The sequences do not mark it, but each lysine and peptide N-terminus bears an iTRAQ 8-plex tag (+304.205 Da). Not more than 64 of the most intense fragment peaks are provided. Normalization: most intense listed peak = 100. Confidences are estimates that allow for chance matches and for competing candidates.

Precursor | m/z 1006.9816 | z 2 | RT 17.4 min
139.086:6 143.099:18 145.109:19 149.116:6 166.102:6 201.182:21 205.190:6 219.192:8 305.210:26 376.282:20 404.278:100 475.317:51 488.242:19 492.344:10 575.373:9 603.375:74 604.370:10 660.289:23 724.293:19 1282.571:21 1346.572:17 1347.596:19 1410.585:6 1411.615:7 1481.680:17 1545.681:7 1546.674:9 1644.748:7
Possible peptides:
  VAQPVVEM[Oxidation]DGDEM[Oxidation]TR (90%)
Elemental formula: C75[13C]7H137N22[15N]O31S2
Calculated monoisotopic mass: 2011.9497 Da
Precursor error: -0.5 ppm
Explained intensity: 63%
Bond coverage: 4 of 14
From protein: Isocitrate dehydrogenase [NADP] (A0A3Q1G8R7)
Organism: Acanthochromis polyacanthus
Measured neutral mass: 2011.949 Da
Marked peaks: {"305.210": "whole tag", "376.282": "a1", "404.278": "b1", "475.317": "b2", "488.242": "y4-CH4SO", "603.375": "b3", "660.289": "y6-CH4SO", "724.293": "y6", "1410.585": "y12", "1545.681": "y14-CH4SO", "1546.674": "y14-CH4SO isotope"}

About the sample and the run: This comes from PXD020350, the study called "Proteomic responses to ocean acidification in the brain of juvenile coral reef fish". Source species: Acanthochromis polyacanthus. The sample: material: whole brain; time: juvenile, 5 weeks old; extract: protein, tryptic peptides, SCX fractionated; mixed channels: control and elevated CO2 (short-term, long-term, inter-generational) for sensitive and tolerant parental phenotypes. Proteolysis was carried out with trypsin. The instrument in this experiment was Q Exactive HF.